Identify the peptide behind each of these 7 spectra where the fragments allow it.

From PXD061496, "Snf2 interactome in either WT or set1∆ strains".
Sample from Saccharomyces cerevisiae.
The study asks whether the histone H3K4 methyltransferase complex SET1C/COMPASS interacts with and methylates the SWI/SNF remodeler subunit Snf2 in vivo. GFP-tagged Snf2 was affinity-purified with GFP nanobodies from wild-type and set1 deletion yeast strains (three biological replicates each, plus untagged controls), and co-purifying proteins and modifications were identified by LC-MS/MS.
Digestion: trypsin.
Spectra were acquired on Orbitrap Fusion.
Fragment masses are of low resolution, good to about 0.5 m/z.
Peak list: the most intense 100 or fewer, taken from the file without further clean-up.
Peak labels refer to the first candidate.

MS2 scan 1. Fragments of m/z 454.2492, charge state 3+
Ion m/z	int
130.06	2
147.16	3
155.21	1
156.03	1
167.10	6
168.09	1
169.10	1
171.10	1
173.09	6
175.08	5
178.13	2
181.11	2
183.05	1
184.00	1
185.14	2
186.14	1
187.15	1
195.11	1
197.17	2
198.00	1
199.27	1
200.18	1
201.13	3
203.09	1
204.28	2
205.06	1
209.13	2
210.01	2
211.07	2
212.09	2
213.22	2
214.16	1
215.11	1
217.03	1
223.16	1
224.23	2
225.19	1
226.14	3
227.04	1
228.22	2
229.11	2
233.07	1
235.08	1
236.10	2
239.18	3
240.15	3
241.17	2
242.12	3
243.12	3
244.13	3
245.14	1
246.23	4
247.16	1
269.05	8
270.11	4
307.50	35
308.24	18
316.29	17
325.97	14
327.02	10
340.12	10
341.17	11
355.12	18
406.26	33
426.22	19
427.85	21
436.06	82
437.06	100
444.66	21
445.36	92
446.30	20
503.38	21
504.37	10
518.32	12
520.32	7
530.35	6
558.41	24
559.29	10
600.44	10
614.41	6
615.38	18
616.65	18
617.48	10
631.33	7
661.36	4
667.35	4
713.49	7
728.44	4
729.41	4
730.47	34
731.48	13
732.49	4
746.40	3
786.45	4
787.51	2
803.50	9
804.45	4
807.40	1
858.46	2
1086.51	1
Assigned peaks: 147.16 y1+, 503.38 y4+, 631.33 y5+, 316.29 y5++, 746.40 y6+, 803.50 y7+, 445.36 b3+, 558.41 b4+, 615.38 b5+, 308.24 b5++, 730.47 b6+, 614.41 y5-NH3+, 728.44 y6-H2O+, 729.41 y6-NH3+, 786.45 y7-NH3+, 446.30 b3+ iso1, 559.29 b4+ iso1, 731.48 b6+ iso1, 787.51 y7-NH3+ iso1, 804.45 y7+ iso1
Shortlist:
  [Formyl]-RLFIGDQNNKK, probability 80%
Measured neutral mass: 1359.726 Da

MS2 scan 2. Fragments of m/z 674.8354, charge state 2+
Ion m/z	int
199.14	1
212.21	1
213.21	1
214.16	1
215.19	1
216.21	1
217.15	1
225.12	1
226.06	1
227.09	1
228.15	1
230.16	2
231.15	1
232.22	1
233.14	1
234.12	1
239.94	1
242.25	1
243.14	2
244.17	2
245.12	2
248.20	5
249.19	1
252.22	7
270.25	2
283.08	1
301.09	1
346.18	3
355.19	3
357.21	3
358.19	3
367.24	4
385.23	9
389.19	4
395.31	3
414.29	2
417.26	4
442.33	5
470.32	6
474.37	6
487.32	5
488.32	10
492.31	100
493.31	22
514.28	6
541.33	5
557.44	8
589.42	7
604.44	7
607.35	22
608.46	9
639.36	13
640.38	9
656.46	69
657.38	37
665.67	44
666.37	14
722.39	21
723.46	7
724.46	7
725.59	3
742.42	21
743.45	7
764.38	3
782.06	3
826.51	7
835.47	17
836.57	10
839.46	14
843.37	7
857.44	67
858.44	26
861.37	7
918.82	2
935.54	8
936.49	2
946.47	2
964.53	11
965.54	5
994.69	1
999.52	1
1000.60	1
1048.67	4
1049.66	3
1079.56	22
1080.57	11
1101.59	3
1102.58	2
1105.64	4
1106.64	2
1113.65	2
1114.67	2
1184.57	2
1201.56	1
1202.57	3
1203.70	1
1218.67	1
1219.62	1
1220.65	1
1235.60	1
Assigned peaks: 248.20 y2+, 395.31 y3+, 492.31 y4+, 607.35 y5+, 722.39 y6+, 835.47 y7+, 964.53 y8+, 1079.56 y9+, 604.44 y10++, 385.23 b3+, 514.28 b4+, 742.42 b6+, 857.44 b7+, 1101.59 b9+, 1202.57 b10+, 230.16 y2-H2O+, 474.37 y4-H2O+, 589.42 y5-H2O+, 946.47 y8-H2O+, 252.22 b2-H2O+, 367.24 b3-H2O+, 839.46 b7-H2O+, 357.21 a3+, 665.67 precursor-H2O++, 493.31 y4+ iso1, 608.46 y5+ iso1, 723.46 y6+ iso1, 743.45 b6+ iso1, 836.57 y7+ iso1, 858.44 b7+ iso1, 965.54 y8+ iso1, 1080.57 y9+ iso1, 1102.58 b9+ iso1, 1203.70 b10+ iso1
Shortlist:
  [Formyl]-IKDEIDDPFTK, probability 90%
Theoretical neutral mass: 1347.6558 Da
Measured neutral mass: 1347.656 Da

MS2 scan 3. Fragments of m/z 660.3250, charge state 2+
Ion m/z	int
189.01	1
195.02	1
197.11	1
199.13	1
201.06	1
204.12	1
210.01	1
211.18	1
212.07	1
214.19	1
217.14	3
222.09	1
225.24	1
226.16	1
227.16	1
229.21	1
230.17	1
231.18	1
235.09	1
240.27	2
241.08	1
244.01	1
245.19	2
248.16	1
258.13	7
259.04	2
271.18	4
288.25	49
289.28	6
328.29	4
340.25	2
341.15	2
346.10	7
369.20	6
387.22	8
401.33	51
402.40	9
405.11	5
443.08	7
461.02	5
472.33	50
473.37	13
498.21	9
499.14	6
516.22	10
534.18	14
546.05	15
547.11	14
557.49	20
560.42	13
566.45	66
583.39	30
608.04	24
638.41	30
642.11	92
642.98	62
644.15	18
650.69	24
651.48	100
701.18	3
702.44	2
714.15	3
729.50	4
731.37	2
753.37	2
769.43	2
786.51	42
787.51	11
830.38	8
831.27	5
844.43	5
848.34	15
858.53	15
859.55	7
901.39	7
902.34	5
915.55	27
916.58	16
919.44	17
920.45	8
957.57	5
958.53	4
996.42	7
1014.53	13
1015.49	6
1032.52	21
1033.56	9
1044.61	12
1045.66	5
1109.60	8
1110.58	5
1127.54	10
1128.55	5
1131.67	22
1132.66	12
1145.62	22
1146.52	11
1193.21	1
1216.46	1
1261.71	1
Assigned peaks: 288.25 y2+, 401.33 y3+, 472.33 y4+, 786.51 y6+, 915.55 y7+, 1044.61 y8+, 1131.67 y9+, 566.45 y9++, 405.11 b4+, 534.18 b5+, 848.34 b7+, 919.44 b8+, 1032.52 b9+, 1145.62 b10+, 271.18 y2-NH3+, 557.49 y9-H2O++, 608.04 y10-H2O++, 258.13 b3-H2O+, 387.22 b4-H2O+, 516.22 b5-H2O+, 830.38 b7-H2O+, 901.39 b8-H2O+, 1014.53 b9-H2O+, 1127.54 b10-H2O+, 651.48 precursor-H2O++, 402.40 y3+ iso1, 473.37 y4+ iso1, 787.51 y6+ iso1, 916.58 y7+ iso1, 920.45 b8+ iso1, 1033.56 b9+ iso1, 1045.66 y8+ iso1, 1132.66 y9+ iso1, 1146.52 b10+ iso1
Shortlist:
  STSEEQE[Carbamidomethyl]ALLR, probability 65%
Measured neutral mass: 1318.635 Da

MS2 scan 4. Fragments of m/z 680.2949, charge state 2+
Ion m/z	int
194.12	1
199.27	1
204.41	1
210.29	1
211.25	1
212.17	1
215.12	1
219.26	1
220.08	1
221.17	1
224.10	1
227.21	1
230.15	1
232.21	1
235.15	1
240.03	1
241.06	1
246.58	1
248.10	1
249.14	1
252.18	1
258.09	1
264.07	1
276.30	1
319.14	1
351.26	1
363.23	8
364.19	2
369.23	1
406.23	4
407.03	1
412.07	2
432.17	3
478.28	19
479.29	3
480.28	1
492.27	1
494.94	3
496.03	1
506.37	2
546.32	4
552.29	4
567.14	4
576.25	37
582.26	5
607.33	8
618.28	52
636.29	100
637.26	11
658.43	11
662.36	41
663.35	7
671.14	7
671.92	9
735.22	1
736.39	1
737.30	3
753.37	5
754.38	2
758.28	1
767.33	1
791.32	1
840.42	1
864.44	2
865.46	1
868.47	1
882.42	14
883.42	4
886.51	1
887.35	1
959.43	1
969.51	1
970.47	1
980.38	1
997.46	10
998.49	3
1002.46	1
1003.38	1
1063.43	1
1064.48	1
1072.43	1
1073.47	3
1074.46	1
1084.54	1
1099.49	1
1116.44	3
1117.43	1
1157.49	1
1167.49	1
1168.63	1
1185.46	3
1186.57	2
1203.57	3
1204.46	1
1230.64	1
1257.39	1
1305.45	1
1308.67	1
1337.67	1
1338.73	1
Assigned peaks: 363.23 y3+, 753.37 y6+, 882.42 y7+, 567.14 y9++, 478.28 b4+, 607.33 b5+, 997.46 b8+, 1185.46 b10+, 576.25 y5-NH3+, 864.44 y7-H2O+, 1116.44 y9-NH3+, 364.19 y3+ iso1, 479.29 b4+ iso1, 754.38 y6+ iso1, 865.46 y7-H2O+ iso1, 883.42 y7+ iso1, 998.49 b8+ iso1, 1117.43 y9-NH3+ iso1, 1186.57 b10+ iso1
Shortlist:
  LLNDEC[Carbamidomethyl]TESTR and a sodium ion in place of a proton (+21.982 Da), position not fixed by the fragments, probability 90%
Measured neutral mass: 1358.575 Da

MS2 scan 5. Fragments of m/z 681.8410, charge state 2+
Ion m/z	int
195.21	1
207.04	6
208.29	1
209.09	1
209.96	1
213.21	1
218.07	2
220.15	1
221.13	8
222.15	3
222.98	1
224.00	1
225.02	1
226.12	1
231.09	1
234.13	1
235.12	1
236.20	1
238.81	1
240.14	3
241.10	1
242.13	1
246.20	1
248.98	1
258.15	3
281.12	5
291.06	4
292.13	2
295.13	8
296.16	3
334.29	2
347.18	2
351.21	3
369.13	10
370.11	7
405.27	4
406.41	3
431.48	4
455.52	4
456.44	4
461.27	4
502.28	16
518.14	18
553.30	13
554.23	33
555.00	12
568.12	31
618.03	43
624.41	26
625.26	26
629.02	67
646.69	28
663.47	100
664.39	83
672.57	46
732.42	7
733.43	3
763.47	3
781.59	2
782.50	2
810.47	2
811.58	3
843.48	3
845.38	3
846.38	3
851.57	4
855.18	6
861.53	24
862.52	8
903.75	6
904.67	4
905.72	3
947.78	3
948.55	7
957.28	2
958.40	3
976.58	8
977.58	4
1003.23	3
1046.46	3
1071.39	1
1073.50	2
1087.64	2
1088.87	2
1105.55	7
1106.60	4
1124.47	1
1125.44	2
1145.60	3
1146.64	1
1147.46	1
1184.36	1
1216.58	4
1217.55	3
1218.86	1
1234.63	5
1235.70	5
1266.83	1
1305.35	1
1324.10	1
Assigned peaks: 861.53 y8+, 976.58 y9+, 1105.55 y10+, 553.30 y10++, 1234.63 y11+, 618.03 y11++, 258.15 b2+, 502.28 b4+, 845.38 b7+, 1046.46 b9+, 1145.60 b10+, 843.48 y8-H2O+, 1087.64 y10-H2O+, 240.14 b2-H2O+, 369.13 b3-H2O+, 672.57 precursor-H2O++, 862.52 y8+ iso1, 977.58 y9+ iso1, 1106.60 y10+ iso1, 1146.64 b10+ iso1, 1235.70 y11+ iso1
Shortlist:
  KEEN[Deamidated]ETISNVAK, probability 99%
Theoretical neutral mass: 1361.6674 Da
Measured neutral mass: 1361.667 Da

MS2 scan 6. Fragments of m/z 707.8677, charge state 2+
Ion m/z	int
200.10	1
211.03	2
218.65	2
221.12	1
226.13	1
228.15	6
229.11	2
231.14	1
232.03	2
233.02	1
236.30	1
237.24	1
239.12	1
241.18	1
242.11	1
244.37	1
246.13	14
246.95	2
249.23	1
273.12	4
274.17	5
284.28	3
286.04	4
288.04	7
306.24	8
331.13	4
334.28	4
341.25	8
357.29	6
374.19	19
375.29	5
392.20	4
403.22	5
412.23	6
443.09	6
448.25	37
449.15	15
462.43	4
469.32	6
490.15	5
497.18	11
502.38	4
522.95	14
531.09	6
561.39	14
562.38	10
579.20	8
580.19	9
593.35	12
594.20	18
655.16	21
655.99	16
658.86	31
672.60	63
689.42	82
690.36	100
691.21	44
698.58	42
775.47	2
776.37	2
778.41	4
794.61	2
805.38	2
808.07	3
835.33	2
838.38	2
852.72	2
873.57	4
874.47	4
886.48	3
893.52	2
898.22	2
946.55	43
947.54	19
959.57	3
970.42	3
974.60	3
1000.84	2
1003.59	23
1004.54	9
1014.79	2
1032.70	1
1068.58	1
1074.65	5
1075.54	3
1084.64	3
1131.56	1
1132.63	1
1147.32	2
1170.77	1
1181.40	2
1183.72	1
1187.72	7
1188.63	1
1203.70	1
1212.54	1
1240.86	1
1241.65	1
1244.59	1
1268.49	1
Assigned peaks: 274.17 y2+, 490.15 y4+, 778.41 y7+, 946.55 y9+, 1074.65 y10+, 1187.72 y11+, 594.20 y11++, 228.15 b2+, 341.25 b3+, 469.32 b4+, 838.38 b8+, 698.58 precursor-H2O++, 947.54 y9+ iso1, 1075.54 y10+ iso1, 1188.63 y11+ iso1
Shortlist:
  [Carbamidomethyl]-AVLQPASNSTDVR, probability 50%
Measured neutral mass: 1413.721 Da

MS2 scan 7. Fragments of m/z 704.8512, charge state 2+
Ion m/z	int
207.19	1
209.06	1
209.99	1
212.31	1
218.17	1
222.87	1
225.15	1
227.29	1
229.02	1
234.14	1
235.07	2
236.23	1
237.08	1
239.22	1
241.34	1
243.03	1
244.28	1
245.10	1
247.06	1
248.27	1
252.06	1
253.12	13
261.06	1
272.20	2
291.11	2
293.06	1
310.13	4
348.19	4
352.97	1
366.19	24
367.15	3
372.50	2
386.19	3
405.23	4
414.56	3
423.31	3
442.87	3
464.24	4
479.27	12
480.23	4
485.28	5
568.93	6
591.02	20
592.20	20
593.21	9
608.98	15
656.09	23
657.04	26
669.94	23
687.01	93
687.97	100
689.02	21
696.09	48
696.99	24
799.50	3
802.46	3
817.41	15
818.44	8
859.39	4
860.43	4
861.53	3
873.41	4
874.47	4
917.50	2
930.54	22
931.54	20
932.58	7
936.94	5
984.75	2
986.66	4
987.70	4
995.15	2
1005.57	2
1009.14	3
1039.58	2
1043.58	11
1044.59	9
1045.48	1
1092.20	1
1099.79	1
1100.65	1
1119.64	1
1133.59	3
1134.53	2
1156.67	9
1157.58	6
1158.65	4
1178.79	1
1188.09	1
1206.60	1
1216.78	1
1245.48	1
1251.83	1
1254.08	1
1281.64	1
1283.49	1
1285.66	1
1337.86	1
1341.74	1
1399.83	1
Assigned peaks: 405.23 y3+, 817.41 y6+, 930.54 y7+, 1043.58 y8+, 1156.67 y9+, 253.12 b2+, 366.19 b3+, 479.27 b4+, 818.44 b7+, 1133.59 b9+, 799.50 y6-H2O+, 348.19 b3-H2O+, 696.09 precursor-H2O++, 367.15 b3+ iso1, 480.23 b4+ iso1, 1044.59 y8+ iso1, 1134.53 b9+ iso1, 1157.58 y9+ iso1
Shortlist:
  DHLIIEPE[Carbamidomethyl]EEK, probability 70%
Measured neutral mass: 1407.688 Da